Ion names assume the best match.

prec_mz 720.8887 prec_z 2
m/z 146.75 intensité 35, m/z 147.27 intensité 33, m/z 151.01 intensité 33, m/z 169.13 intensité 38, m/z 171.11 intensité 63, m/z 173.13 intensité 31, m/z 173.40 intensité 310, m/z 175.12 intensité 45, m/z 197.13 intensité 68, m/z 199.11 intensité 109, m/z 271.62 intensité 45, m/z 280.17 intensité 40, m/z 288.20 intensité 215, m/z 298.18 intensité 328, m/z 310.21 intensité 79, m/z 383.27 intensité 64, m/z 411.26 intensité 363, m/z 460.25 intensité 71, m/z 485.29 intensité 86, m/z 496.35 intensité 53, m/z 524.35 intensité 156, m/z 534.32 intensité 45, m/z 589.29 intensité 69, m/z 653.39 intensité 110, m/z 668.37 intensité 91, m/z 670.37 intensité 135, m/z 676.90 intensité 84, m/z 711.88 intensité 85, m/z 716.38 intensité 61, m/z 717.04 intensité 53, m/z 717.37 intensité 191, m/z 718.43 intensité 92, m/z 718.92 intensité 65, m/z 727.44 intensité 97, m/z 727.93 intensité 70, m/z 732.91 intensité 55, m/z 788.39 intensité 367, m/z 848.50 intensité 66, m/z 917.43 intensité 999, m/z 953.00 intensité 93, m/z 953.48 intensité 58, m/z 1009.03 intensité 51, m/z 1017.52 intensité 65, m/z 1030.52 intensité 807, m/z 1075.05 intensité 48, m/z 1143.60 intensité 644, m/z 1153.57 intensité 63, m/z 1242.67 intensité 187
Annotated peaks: 169.13 [PV-CO internal] | 171.11 [a2] | 175.12 [y1] | 197.13 [PV internal] | 199.11 [b2] | 280.17 [b3-H2O] | 288.20 [y2] | 298.18 [b3] | 310.21 [PVL internal] | 383.27 [a4] | 411.26 [b4] | 460.25 [y4] | 496.35 [a5] | 524.35 [b5] | 589.29 [y5] | 653.39 [b6] | 670.37 [y12^2] | 711.88 [p-H2O^2] | 788.39 [y7] | 917.43 [y8] | 1030.52 [y9] | 1143.60 [y10] | 1153.57 [b11] | 1242.67 [y11]
Ranked matches:
  TPVLIEAQEGDLR [high, 99%]
Calculated monoisotopic mass: 1439.7620 Da | Precursor error: +0.6 ppm | Share of listed intensity explained: 74% | Bond coverage: 10 of 12 | Source protein: Prolyl tripeptidyl peptidase (ptpA3, A0A0D8FQ80) | Position in protein: 586-598 | Species: Ferrimicrobium acidiphilum | Observed mass: 1439.763 Da | Residues whose order the peaks leave open: A7-Q8, G10-D11

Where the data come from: The sample material stems from Ferrimicrobium acidiphilum DSM 19497. Recorded for this sample: run type: fraction series; strain: DSM 19497; material: cells; fraction: basic reverse phase fraction 05. For digestion, trypsin was used. For these measurements the instrument was Orbitrap Fusion and fragmentation was done by HCD.